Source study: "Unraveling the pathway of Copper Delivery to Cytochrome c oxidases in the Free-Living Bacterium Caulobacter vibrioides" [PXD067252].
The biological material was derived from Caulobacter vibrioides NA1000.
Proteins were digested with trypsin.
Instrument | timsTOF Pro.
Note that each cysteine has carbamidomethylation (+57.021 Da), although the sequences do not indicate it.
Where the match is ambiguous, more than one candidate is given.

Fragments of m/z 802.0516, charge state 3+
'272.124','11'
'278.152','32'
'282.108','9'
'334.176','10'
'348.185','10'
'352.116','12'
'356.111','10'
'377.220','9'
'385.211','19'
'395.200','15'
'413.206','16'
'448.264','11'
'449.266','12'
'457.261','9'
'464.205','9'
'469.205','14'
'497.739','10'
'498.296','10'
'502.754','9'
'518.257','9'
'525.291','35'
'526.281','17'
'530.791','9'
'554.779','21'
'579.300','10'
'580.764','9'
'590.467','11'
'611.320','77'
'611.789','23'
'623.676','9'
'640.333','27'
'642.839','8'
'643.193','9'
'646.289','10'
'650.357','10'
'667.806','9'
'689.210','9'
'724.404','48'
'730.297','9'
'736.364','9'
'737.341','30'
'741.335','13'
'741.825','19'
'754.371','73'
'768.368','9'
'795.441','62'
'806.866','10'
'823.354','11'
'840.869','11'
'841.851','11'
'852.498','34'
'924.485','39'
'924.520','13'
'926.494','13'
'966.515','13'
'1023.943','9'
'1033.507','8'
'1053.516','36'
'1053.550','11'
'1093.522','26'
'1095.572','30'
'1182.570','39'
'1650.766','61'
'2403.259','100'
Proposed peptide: DPSILNNPQNEEEEALYAVMK (confident, 99%)
Formula: C103H162N26O38S; Calculated mass: 2403.1264 Da; Mass error: +2.7 ppm; Explained intensity: 50%; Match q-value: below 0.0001; Taxon: Caulobacter vibrioides; Measured neutral mass: 2403.133 Da
Assignments: [(272.124, "a3"), (278.152, "y2"), (282.108, "b3-H2O"), (334.176, "internal YAV"), (377.220, "y3"), (413.206, "b4"), (469.205, "internal PQNE"), (518.257, "y9-H2O^2"), (526.281, "b5"), (611.320, "y5"), (640.333, "b6"), (724.404, "y6"), (736.364, "b7-H2O"), (737.341, "b7-NH3"), (754.371, "b7"), (795.441, "y7"), (924.485, "y8"), (1053.516, "y9"), (1093.522, "b10"), (1182.570, "y10"), (1650.766, "y14")]